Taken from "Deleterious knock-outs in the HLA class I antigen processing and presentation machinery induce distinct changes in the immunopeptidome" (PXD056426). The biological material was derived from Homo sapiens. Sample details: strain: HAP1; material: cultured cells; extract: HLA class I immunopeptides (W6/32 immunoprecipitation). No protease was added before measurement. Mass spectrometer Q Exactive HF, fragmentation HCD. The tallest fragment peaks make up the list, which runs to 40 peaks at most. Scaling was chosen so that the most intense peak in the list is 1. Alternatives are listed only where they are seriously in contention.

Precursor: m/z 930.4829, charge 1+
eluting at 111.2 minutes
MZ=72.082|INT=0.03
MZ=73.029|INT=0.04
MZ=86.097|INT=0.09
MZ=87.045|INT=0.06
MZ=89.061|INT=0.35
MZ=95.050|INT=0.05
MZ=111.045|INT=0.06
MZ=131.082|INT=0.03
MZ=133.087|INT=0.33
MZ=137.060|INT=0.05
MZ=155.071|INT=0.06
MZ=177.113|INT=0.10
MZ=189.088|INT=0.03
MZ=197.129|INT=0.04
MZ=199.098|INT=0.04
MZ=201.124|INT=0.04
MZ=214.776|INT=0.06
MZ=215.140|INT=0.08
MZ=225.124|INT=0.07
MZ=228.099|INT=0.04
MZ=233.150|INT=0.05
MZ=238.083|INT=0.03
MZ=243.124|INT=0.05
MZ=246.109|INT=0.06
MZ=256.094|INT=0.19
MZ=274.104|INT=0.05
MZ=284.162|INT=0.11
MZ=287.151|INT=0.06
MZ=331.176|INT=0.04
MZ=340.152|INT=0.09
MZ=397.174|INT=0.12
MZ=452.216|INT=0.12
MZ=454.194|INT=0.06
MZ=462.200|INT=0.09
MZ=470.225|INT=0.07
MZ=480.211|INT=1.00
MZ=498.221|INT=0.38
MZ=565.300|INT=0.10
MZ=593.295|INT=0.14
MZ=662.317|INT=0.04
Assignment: [Gln->pyro-Glu]-QIDGTLSTI
Certainty: confident
Other contenders: none found
Precursor error: +5.4 ppm
Matched intensity: 54%
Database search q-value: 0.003
Measured neutral mass: 929.476 Da
Peaks accounted for:
  233.15 y2+ +TI
  225.12 b2+ +[Gln->pyro-Glu]-QI
  340.15 b3+ +D
  397.17 b4+ +G
  498.22 b5+ +T
  215.14 y2-H2O+
  480.21 b5-H2O+
  593.30 b6-H2O+
  197.13 a2+
  470.23 a5+
  189.09 internal ST
  201.12 internal LS
  256.09 internal DGT-H2O
  274.10 internal DGT
  86.10 Imm-L/I